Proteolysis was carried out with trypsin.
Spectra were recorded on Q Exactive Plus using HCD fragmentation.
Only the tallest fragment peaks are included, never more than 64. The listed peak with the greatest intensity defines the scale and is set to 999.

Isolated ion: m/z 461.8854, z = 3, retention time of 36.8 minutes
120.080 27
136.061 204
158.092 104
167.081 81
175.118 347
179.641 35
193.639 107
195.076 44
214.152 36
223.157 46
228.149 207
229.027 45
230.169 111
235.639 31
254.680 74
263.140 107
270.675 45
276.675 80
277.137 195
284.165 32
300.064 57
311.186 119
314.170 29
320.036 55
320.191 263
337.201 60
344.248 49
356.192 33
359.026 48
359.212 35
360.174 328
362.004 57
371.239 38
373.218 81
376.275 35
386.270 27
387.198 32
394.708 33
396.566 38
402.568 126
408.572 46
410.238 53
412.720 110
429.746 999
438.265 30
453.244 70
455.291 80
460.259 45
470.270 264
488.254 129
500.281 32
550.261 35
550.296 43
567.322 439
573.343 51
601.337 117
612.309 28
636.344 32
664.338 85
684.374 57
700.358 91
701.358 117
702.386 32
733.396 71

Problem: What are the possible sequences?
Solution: [+229.1629]-RS[+79.9663]PS[+79.9663]PPPTR
Confidence in the match: near certain
Next best: -

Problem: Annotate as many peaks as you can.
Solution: 175.118 -> y1, 373.218 -> y3, 470.270 -> y4, 235.639 -> y4++, 567.322 -> y5, 284.165 -> y5++, 386.270 -> b1, 193.639 -> b1++, 277.137 -> b2++, 158.092 -> y1-NH3, 356.192 -> y3-NH3, 453.244 -> y4-NH3, 550.296 -> y5-NH3, 636.344 -> y6-H3PO4, 733.396 -> y7-H3PO4, 455.291 -> b2-H3PO4, 228.149 -> b2-H3PO4++, 276.675 -> b3-H3PO4++, 360.174 -> b4-H3PO4++, 230.169 -> cleaved tag

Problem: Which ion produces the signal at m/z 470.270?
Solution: Ion y4 is the peak at m/z 470.270: the last 4 residues (PPTR), charge 1+.

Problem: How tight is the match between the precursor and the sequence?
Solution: Error in ppm: +2.3 (calculated m/z 461.8843).